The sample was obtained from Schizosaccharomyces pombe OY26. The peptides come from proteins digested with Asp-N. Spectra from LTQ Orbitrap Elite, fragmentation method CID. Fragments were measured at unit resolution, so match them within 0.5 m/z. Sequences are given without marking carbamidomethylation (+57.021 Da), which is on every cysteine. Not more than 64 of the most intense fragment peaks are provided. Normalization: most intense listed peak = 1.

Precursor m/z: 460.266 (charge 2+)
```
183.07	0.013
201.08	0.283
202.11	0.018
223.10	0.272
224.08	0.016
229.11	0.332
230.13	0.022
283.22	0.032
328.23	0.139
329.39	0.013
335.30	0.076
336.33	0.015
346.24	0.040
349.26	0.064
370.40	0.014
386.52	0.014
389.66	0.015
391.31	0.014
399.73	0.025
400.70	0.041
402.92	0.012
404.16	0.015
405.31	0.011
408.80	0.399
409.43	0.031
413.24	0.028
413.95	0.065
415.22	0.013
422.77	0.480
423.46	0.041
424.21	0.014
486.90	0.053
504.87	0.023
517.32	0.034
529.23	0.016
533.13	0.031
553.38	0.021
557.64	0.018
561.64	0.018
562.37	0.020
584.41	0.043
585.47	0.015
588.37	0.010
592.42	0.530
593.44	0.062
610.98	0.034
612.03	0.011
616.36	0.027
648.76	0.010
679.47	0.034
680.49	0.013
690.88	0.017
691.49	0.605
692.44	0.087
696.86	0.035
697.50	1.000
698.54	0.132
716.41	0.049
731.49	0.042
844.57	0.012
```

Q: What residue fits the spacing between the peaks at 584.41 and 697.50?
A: They sit 113.09 apart, and that matches leucine or isoleucine (L/I) (residue mass 113.08).

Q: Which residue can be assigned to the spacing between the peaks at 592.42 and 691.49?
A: Delta = 99.07; match: valine (V) (residue mass 99.07).

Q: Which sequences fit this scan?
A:
1) DLVKQIFG	0.99

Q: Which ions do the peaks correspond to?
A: y2 at 223.10, y5 at 592.42, y6 at 691.49, y6++ at 346.24, b2 at 229.11, b3 at 328.23, b5 at 584.41, b6 at 697.50, b7++ at 422.77, b6-H2O at 679.47, a2 at 201.08, b5 isotope at 585.47, y5 isotope at 593.44, y6 isotope at 692.44, b6 isotope at 698.54